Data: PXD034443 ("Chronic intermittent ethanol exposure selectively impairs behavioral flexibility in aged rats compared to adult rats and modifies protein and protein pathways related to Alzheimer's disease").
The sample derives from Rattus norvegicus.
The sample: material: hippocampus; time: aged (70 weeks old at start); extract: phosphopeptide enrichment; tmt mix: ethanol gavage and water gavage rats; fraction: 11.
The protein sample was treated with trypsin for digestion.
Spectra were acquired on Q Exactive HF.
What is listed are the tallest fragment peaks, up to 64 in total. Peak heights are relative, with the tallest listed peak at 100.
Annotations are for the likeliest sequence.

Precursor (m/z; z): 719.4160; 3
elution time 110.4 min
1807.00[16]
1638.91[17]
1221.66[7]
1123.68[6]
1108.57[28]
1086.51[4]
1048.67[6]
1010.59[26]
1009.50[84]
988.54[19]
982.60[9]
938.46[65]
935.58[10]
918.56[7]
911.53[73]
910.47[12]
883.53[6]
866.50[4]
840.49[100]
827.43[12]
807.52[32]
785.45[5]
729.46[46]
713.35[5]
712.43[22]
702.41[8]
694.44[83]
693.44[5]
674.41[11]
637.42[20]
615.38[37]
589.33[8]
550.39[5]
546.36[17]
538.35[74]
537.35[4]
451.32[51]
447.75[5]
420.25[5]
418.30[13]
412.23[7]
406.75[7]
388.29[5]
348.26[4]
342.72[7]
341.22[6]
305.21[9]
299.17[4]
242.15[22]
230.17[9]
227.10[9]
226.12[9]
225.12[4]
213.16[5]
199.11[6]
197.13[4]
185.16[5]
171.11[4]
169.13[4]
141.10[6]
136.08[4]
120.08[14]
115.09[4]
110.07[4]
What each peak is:
451.32 → y1 +K[TMTpro]
538.35 → y2 +S
637.42 → y3 +V
694.44 → y4 +G
807.52 → y5 +L
935.58 → y6 +Q
1048.67 → y7 +L
418.30 → b1 +[TMTpro]-L
546.36 → b2 +Q
713.35 → b3 +S[Phospho]
938.46 → b5 +PQ
1009.50 → b6 +A
1108.57 → b7 +V
1221.66 → b8 +L
918.56 → y6-NH3
615.38 → b3-H3PO4
712.43 → b4-H3PO4
840.49 → b5-H3PO4
911.53 → b6-H3PO4
1010.59 → b7-H3PO4
1123.68 → b8-H3PO4
910.47 → a5
171.11 → int AV
185.16 → int VL-CO
213.16 → int VL
226.12 → int PQ
242.15 → int LQ
299.17 → int QAV
341.22 → int VLQ
305.21 → cleaved tag
Peptide call: [TMTpro]-LQS[Phospho]PQAVLQLGVSK[TMTpro]
Confidence in the match: very high, 99%
PTMs: a TMTpro tag on the N-terminus, phosphorylation on S3 and a TMTpro tag on K14
Monoisotopic mass: 2155.2263 Da
Explained intensity: 75%
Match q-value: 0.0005
Protein match: COMM domain containing 10 (Commd10, Q68FS9)
Taxon: Rattus norvegicus